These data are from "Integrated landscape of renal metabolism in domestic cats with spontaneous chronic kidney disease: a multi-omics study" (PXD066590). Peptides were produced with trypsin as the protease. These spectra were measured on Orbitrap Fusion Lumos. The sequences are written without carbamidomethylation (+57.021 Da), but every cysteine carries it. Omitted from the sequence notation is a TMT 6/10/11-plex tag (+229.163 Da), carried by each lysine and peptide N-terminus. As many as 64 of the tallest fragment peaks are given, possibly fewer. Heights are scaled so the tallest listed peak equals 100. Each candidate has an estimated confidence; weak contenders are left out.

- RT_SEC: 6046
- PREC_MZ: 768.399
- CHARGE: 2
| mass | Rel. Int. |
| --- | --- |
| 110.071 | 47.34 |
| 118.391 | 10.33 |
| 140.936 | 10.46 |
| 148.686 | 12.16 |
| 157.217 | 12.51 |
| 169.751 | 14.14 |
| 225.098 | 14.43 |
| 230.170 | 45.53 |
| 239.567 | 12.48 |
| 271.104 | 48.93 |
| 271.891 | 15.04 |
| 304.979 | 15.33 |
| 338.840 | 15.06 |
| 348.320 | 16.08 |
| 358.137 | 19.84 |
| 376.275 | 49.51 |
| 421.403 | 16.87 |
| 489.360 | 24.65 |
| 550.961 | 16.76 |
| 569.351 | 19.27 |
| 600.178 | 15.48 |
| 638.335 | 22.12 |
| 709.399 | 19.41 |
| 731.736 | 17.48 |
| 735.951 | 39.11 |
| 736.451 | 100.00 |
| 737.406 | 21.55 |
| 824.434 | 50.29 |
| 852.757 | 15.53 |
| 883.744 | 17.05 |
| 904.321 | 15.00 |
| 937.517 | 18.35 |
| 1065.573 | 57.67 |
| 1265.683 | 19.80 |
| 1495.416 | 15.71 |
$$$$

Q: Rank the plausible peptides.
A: SFSSVSLQLSHD [secure]

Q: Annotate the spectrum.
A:
H immonium 110.071
intact tag 230.170
y2 271.104
y3 358.137
b4 638.335
b5 737.406
b6 824.434
b7 937.517
b8 1065.573
b10 1265.683

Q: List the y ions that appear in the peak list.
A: y2 and y3.